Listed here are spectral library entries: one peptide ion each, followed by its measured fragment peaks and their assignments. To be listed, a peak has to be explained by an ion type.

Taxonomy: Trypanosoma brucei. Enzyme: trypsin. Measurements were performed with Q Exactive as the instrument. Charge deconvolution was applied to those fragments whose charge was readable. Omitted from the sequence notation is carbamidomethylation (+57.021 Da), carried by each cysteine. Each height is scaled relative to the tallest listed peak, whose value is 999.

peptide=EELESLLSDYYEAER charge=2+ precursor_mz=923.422
102.056 148 a1
136.076 548 imm Y
175.119 519 y1
241.082 107 b2-H2O
259.093 421 b2
312.157 221 internal LES-H2O
330.167 124 internal LES
354.166 158 b3-H2O
372.178 172 b3
504.243 101 y4
830.367 411 y6
945.388 178 y7
1032.424 999 y8
1145.513 932 y9
1258.603 222 y10
1345.626 269 y11
Chance of being right: 0.99

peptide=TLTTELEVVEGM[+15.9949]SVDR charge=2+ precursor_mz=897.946
175.120 362 y1
187.144 679 a2
215.139 555 b2
298.177 154 b3-H2O
314.135 240 internal TTE-H2O
316.186 132 b3
332.144 104 internal TTE
344.182 118 internal TEL
399.225 124 b4-H2O
445.228 182 internal LTTE
476.246 106 y4
528.266 207 b5-H2O
546.275 131 b5
616.303 427 y11-H2O^2+
641.344 181 b6-H2O
680.304 677 y6
770.390 220 b7-H2O
809.348 846 y7
844.415 770 y8-CH4SO
908.416 999 y8
943.487 579 y9-CH4SO
1007.481 714 y9
1072.529 576 y10-CH4SO
1136.528 834 y10
1185.611 293 y11-CH4SO
1249.602 462 y11
Chance of being right: 0.99

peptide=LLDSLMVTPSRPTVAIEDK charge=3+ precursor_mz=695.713
102.056 79 imm E
104.053 156 imm M
129.103 280 y1-H2O
130.087 181 y1-NH3
147.113 327 y1
173.129 89 internal SL-CO
199.181 831 a2
201.123 153 internal SL
203.067 79 internal DS
227.176 304 b2
229.119 68 internal LD
262.140 289 y2
298.141 193 internal LDS-H2O
316.151 228 internal LDS
332.165 84 internal SLM
342.204 113 b3
373.171 146 y3-H2O
391.180 91 y3
411.225 81 b4-H2O
429.234 103 b4
1212.658 549 y11
1313.706 466 y12
1412.775 483 y13
1543.821 734 y14
1656.901 242 y15
1743.931 395 y16
1841.929 87 y17-NH3
1858.962 999 y17
1972.042 159 y18
Chance of being right: 0.99